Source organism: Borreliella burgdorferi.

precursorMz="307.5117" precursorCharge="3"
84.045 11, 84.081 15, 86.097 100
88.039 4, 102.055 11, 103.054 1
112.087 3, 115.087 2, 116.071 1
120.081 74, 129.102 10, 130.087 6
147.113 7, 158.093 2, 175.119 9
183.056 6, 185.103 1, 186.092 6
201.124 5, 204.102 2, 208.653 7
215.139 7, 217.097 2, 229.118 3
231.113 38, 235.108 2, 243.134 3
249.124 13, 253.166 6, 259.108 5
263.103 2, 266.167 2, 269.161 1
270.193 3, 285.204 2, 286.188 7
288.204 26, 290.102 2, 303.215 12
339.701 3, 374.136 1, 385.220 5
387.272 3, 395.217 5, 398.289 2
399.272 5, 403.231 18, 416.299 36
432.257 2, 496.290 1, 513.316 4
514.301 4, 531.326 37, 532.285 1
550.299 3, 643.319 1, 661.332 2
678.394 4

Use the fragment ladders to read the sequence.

Given a precursor m/z of 307.5117 and a charge of 3+, the neutral mass equals 919.513 Da.

y ions read from the C-terminal end; the starting point is water plus a proton (19.018):
y1 175.119: +156.101 = R
y2 288.204: +113.085 = L/I
y3 416.299: +128.095 = K
y4 531.326: +115.027 = a mass that would fit D
y5 678.394: +147.068 = F
From the final y ion to the full peptide (MH+): 242.13 = possibly E + L/I, or K + N

Together the steps give <gap 242.13>F<gap 115.027>KLR, with each open stretch written as its mass. L stands for leucine or isoleucine, which have the same mass.

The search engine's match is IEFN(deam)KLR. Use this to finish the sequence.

- IE: calculated 242.127, observed 242.13
- N(deam): calculated 115.027, observed 115.027
The peptide's calculated mass is 919.513 Da.

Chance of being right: 99%
Identified fragments: 175.119 y1, 288.204 y2, 416.299 y3, 208.653 y3^2, 531.326 y4, 266.167 y4^2, 678.394 y5, 339.701 y5^2, 243.134 b2, 158.093 y1-NH3, 270.193 y2-H2O, 398.289 y3-H2O, 399.272 y3-NH3, 513.316 y4-H2O, 514.301 y4-NH3, 395.217 y6-H2O^2, 215.139 a2, 235.108 int. FN(deam)-CO, 263.103 int. FN(deam), 84.045 immonium E-H2O, 84.081 immonium K-NH3, 86.097 immonium L/I, 102.055 immonium E, 112.087 immonium R-NH3, 120.081 immonium F